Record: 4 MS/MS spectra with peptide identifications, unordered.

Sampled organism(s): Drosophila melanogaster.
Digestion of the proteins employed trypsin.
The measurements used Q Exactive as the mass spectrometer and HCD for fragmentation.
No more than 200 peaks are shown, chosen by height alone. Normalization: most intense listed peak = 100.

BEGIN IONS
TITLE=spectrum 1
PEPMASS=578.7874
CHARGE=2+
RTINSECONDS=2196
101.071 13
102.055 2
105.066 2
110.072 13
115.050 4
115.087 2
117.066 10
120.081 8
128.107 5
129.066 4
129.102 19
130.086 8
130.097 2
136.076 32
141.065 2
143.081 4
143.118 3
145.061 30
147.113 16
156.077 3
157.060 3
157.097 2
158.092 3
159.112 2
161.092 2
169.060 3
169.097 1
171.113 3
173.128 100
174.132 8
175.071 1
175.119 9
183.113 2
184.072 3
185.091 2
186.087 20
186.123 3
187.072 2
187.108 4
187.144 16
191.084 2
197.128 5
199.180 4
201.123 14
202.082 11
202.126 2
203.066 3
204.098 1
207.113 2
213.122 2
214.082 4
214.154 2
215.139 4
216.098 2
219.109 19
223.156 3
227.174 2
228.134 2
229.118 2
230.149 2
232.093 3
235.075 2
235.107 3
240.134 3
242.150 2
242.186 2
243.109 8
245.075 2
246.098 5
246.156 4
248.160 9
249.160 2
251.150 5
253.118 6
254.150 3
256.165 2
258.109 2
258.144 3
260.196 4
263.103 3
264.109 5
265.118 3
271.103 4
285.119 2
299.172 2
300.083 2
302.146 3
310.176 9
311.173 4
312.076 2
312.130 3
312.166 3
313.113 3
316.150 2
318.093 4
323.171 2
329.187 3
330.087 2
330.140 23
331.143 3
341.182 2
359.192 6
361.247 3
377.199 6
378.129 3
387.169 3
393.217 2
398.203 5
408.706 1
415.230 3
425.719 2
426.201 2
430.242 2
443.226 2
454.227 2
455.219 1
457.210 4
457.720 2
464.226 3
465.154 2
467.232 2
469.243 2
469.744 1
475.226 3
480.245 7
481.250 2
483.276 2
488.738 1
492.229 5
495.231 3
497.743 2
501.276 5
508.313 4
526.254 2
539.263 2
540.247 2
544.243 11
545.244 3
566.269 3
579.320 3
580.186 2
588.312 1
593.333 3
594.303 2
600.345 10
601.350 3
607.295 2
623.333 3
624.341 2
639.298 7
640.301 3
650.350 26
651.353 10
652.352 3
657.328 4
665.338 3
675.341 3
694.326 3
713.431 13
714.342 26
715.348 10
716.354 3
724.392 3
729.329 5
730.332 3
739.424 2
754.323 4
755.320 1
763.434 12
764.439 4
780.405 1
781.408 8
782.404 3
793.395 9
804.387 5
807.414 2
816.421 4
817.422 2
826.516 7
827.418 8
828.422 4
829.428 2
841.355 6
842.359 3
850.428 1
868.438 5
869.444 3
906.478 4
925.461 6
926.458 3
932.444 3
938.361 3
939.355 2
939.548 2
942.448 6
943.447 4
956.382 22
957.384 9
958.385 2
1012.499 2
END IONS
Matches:
1. SGGQIGLSM(+15.99)YK [99%]
Annotated peaks: 136.076 (imm. Y), 145.061 (b2), 714.342 (y6), 650.350 (y6-CH4SO), 330.140 (b4), 129.102 (y1-H2O), 147.113 (y1), 101.071 (imm. Q), 763.434 (y7-CH4SO), 544.243 (y4), 202.082 (b3), 117.066 (a2), 651.353 (y6-CH4SO 13C), 715.348 (y6 13C), 310.176 (y2), 243.109 (int(GGQ)), 130.086 (y1-NH3), 480.245 (y4-CH4SO), 457.210 (y3), 764.439 (y7-CH4SO 13C), 657.328 (y5), 302.146 (a4), 184.072 (b3-H2O), 312.130 (b4-H2O), 716.354 (y6 13C2), 331.143 (b4 13C), 415.230 (a5), 652.352 (y6-CH4SO 13C2), 545.244 (y4 13C), 313.113 (b4-NH3), 258.144 (int(GLS)), 593.333 (y5-CH4SO), 240.134 (int(GLS-H2O)), 443.226 (b5), 469.243 (y8-H2O^2), 299.172 (int(GQI)), 426.201 (b5-NH3), 481.250 (y4-CH4SO 13C), 469.744 (y8-H2O^2 13C)

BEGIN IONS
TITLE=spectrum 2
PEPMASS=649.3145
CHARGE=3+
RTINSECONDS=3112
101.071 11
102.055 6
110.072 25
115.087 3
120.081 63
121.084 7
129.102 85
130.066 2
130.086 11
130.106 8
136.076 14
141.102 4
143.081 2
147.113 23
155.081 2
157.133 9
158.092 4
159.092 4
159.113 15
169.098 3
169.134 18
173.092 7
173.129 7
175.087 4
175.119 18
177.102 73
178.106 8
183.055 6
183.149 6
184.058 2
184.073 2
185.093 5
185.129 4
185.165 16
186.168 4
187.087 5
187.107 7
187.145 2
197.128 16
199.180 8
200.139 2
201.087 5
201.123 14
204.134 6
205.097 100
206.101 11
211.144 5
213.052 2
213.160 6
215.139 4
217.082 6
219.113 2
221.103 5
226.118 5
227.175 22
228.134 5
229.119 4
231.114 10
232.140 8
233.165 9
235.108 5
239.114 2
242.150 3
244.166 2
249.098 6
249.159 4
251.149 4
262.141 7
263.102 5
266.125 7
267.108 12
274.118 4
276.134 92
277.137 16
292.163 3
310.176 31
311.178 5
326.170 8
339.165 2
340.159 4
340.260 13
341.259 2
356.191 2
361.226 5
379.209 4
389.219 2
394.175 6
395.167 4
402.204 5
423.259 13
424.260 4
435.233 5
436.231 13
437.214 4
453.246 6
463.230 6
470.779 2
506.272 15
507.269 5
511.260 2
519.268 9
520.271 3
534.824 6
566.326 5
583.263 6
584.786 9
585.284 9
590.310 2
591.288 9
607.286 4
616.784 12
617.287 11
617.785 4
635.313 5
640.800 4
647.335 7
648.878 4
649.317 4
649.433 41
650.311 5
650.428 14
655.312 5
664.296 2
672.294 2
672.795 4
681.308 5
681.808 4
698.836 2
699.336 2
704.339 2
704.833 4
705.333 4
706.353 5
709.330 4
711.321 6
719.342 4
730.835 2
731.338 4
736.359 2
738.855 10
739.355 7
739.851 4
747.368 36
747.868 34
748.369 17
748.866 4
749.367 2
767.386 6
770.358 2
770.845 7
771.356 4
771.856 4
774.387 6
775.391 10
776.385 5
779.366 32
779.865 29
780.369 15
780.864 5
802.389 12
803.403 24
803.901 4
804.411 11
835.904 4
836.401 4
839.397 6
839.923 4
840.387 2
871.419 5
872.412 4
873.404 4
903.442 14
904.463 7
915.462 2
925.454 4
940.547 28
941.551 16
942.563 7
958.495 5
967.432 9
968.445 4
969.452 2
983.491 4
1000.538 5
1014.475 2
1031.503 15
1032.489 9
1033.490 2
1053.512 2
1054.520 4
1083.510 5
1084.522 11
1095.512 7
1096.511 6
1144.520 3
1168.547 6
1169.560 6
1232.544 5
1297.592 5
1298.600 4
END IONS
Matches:
1. GFALPVEHQQQQM(+15.99)GFGR [99%]
Annotated peaks: 205.097 (b2), 276.134 (b3), 177.102 (a2), 120.081 (imm. F), 747.368 (y13-CH4SO^2), 747.868 (y13-CH4SO^2 13C), 779.366 (y13^2), 779.865 (y13^2 13C), 110.072 (imm. H), 175.119 (y1), 748.369 (y13-CH4SO^2 13C2), 277.137 (b3 13C), 1031.503 (y9-CH4SO), 780.369 (y13^2 13C2), 903.442 (y8-CH4SO), 436.231 (y4), 616.784 (y10^2), 101.071 (imm. Q), 617.287 (y10^2 13C), 206.101 (b2 13C), 584.786 (y10-CH4SO^2), 519.268 (y5-CH4SO), 591.288 (int(PVEHQ)), 585.284 (y10-CH4SO^2 13C), 967.432 (y8), 326.170 (int(PVE)), 232.140 (y2), 178.106 (a2 13C), 1095.512 (y9), 121.084 (imm. F 13C), 770.845 (y13-NH3^2), 102.055 (imm. E), 463.230 (int(PVEH)), 839.397 (y7), 711.321 (y6), 583.263 (y5), 1096.511 (y9 13C), 871.419 (y15^2), 681.308 (y11^2), 187.087 (b2-H2O), 1232.544 (y10), 361.226 (a4), 780.864 (y13^2 13C3), 617.785 (y10^2 13C2), 748.866 (y13-CH4SO^2 13C3), 836.401 (y14^2 13C), 395.167 (int(EHQ)), 719.342 (int(PVEHQQ)), 681.808 (y11^2 13C), 379.209 (y3), 672.795 (y11-NH3^2), 158.092 (y1-NH3), 649.317 (precursor^3), 835.904 (y14^2), 520.271 (y5-CH4SO 13C), 672.294 (y11-H2O^2), 699.336 (y12-CH4SO^2 13C), 698.836 (y12-CH4SO^2), 389.219 (b4), 730.835 (y12^2), 770.358 (y13-H2O^2)

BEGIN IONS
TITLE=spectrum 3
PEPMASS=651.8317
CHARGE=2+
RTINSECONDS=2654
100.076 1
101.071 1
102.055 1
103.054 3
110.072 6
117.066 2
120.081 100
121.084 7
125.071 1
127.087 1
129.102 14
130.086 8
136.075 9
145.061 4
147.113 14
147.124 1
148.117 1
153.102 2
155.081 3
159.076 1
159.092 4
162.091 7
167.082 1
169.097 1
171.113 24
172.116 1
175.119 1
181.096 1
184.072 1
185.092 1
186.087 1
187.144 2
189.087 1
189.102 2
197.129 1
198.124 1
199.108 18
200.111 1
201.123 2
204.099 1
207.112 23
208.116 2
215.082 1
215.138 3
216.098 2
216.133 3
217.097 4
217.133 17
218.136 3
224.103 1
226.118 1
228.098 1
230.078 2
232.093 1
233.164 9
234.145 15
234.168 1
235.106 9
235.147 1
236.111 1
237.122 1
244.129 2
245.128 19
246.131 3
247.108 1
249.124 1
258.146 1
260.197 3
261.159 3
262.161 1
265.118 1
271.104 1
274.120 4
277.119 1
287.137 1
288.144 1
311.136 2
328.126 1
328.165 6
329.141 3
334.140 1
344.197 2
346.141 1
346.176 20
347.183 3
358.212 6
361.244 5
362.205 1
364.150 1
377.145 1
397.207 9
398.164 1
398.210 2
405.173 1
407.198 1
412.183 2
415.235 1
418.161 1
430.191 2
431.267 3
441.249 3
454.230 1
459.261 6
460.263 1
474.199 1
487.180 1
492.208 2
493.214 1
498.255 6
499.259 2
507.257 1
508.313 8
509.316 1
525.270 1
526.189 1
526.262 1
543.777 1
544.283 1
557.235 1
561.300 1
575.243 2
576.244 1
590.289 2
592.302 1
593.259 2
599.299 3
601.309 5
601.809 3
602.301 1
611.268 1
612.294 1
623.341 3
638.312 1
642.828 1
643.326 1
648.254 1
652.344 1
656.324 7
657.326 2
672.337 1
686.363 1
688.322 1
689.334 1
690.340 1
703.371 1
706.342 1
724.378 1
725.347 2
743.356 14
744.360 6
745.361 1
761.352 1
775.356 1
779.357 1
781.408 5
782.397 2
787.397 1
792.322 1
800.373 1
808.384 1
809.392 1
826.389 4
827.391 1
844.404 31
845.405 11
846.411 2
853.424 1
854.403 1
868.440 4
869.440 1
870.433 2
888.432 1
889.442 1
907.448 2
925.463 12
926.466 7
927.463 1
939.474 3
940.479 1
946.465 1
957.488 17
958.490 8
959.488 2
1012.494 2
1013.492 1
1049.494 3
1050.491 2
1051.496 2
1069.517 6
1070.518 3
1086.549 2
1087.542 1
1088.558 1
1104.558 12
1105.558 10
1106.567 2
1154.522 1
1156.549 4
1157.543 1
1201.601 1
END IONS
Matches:
1. TPFLTSGTTYSK [99%]
Annotated peaks: 120.081 (imm. F), 844.404 (y8), 171.113 (a2), 346.176 (b3), 245.128 (int(PF)), 199.108 (b2), 217.133 (int(PF-CO)), 957.488 (y9), 234.145 (y2), 147.113 (y1), 129.102 (y1-H2O), 743.356 (y7), 1104.558 (y10), 845.405 (y8 13C), 1105.558 (y10 13C), 233.164 (int(FL-CO)), 136.075 (imm. Y), 397.207 (y3), 958.490 (y9 13C), 130.086 (y1-NH3), 121.084 (imm. F 13C), 656.324 (y6), 498.255 (y4), 1069.517 (b10), 744.360 (y7 13C), 328.165 (b3-H2O), 358.212 (int(PFL)), 459.261 (b4), 601.309 (y11^2), 826.389 (y8-H2O), 145.061 (int(SG)), 1156.549 (b11), 261.159 (int(FL)), 441.249 (b4-H2O), 431.267 (a4), 246.131 (int(PF) 13C), 599.299 (y5), 1070.518 (b10 13C), 218.136 (int(PF-CO) 13C), 601.809 (y11^2 13C), 216.133 (y2-H2O), 215.138 (int(LT)), 939.474 (y9-H2O), 1106.567 (y10 13C2), 1086.549 (y10-H2O), 846.411 (y8 13C2), 398.210 (y3 13C), 499.259 (y4 13C), 344.197 (int(FLT-H2O)), 657.326 (y6 13C), 117.066 (int(SG-CO)), 725.347 (y7-H2O), 959.488 (y9 13C2), 187.144 (int(LT-CO)), 787.397 (b8-H2O), 1157.543 (b11 13C), 940.479 (y9-H2O 13C), 200.111 (b2 13C), 172.116 (a2 13C), 460.263 (b4 13C), 234.168 (int(FL-CO) 13C), 159.076 (int(GT)), 265.118 (int(TY)), 181.096 (b2-H2O), 237.122 (int(TY-CO)), 827.391 (y8-H2O 13C), 362.205 (int(FLT)), 235.147 (y2 13C), 543.777 (y10-H2O^2), 592.302 (y11-H2O^2), 247.108 (int(TY-H2O)), 643.326 (precursor-H2O^2 13C), 148.117 (y1 13C), 642.828 (precursor-H2O^2), 1201.601 (y11), 544.283 (y10-H2O^2 13C), 197.129 (int(LT-H2O)), 262.161 (int(FL) 13C), 189.087 (int(TS)), 745.361 (y7 13C2), 638.312 (y6-H2O)

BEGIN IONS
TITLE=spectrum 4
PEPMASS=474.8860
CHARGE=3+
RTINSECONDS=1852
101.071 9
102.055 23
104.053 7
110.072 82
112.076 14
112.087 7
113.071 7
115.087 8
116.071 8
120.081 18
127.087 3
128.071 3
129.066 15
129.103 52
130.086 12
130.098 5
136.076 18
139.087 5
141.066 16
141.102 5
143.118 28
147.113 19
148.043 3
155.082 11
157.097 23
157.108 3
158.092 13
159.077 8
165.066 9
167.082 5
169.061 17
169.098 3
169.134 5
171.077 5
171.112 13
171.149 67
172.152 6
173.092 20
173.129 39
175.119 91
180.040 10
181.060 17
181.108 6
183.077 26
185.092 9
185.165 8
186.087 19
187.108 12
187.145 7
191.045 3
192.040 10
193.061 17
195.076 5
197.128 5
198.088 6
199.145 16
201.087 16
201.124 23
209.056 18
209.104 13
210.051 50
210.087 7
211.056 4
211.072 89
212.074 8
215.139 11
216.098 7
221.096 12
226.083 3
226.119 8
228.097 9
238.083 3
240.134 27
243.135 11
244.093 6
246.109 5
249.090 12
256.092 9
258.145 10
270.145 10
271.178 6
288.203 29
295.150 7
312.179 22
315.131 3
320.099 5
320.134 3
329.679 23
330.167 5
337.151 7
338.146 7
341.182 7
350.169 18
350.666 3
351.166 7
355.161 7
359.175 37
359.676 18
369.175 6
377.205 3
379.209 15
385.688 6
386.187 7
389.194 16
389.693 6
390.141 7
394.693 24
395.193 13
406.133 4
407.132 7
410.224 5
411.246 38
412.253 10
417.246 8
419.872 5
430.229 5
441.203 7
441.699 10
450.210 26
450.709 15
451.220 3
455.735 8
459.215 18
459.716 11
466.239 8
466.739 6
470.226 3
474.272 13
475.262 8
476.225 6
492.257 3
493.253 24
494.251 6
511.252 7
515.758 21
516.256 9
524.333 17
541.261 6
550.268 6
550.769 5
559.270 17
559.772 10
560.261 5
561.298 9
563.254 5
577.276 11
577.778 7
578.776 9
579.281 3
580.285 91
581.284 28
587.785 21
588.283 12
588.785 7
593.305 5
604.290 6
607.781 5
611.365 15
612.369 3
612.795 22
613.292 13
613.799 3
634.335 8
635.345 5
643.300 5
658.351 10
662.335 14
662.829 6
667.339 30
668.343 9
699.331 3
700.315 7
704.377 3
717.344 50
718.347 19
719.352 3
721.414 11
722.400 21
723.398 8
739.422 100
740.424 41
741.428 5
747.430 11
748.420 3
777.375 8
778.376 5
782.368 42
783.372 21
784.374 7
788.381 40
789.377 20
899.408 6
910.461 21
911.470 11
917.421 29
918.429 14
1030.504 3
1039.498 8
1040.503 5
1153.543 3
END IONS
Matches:
1. M(+15.99)TGSLEAHSNGFR [99%]
Annotated peaks: 580.285 (y5), 175.119 (y1), 110.072 (imm. H), 717.344 (y6), 788.381 (y7), 359.175 (y6^2), 917.421 (y8), 581.284 (y5 13C), 240.134 (int(GSL-H2O)), 450.210 (y8-H2O^2), 493.253 (y4), 394.693 (y7^2), 102.055 (imm. E), 515.758 (y9^2), 587.785 (y11^2), 789.377 (y7 13C), 718.347 (y6 13C), 459.215 (y8^2), 120.081 (imm. F), 350.169 (y6-H2O^2), 359.676 (y6^2 13C), 559.270 (y10^2), 379.209 (y3), 450.709 (y8-H2O^2 13C), 918.429 (y8 13C), 158.092 (y1-NH3), 395.193 (y7^2 13C), 221.096 (a2), 588.283 (y11^2 13C), 249.090 (b2), 459.716 (y8^2 13C), 258.145 (int(GSL)), 559.772 (y10^2 13C), 185.092 (b2-CH4SO), 516.256 (y9^2 13C), 228.097 (int(TGS-H2O)), 578.776 (y11-H2O^2), 112.087 (imm. R-NH3), 700.315 (y6-NH3), 104.053 (imm. M), 588.785 (y11^2 13C2), 338.146 (int(EAH)), 385.688 (y7-H2O^2), 899.408 (y8-H2O), 550.268 (y10-H2O^2), 550.769 (y10-H2O^2 13C), 246.109 (int(TGS)), 563.254 (y5-NH3), 330.167 (int(SLE)), 157.108 (y1-H2O), 1030.504 (y9), 579.281 (y11-H2O^2 13C), 719.352 (y6 13C2), 699.331 (y6-H2O), 320.134 (int(EAH-H2O)), 350.666 (y6-NH3^2)